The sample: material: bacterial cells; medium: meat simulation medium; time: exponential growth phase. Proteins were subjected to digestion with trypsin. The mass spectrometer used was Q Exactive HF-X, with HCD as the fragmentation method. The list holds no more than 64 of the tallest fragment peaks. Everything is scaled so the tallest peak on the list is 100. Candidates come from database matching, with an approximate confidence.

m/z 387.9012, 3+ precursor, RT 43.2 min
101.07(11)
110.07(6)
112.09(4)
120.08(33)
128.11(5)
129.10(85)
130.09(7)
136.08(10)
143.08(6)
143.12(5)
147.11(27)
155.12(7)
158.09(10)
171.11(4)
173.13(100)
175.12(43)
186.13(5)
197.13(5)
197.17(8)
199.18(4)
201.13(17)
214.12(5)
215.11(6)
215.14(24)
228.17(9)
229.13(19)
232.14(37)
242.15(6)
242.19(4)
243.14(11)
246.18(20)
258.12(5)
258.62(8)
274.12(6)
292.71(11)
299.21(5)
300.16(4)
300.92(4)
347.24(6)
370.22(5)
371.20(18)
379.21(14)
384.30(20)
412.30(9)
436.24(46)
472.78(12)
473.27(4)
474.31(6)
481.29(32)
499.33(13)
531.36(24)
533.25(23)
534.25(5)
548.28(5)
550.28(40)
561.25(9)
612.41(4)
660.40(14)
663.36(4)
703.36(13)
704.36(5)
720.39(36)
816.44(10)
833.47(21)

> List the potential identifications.
TVKIGINGFGR 99%

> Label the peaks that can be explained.
175.12 y1; 232.14 y2; 379.21 y3; 436.24 y4; 550.28 y5; 720.39 y7; 833.47 y8; 481.29 y9^2; 201.13 b2; 499.33 b5; 612.41 b6; 158.09 y1-NH3; 215.11 y2-NH3; 533.25 y5-NH3; 703.36 y7-NH3; 816.44 y8-NH3; 472.78 y9-NH3^2; 173.13 a2; 143.12 int IG-CO; 171.11 int IG; 228.17 int VK; 299.21 int KIG; 412.30 int KIGI; 112.09 imm(R-NH3); 120.08 imm(F)

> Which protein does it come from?
Glyceraldehyde-3-phosphate dehydrogenase (gap, A0AB35FY40, Leuconostoc gelidum), residues 2 to 12 (other genes whose proteins hold it: 1).

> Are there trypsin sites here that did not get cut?
1, after K3.

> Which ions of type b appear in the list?
b2, b5 and b6.

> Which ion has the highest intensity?
m/z: 173.13 | Ion: a2 | Description: the first 2 residues (TV), charge 1+, minus CO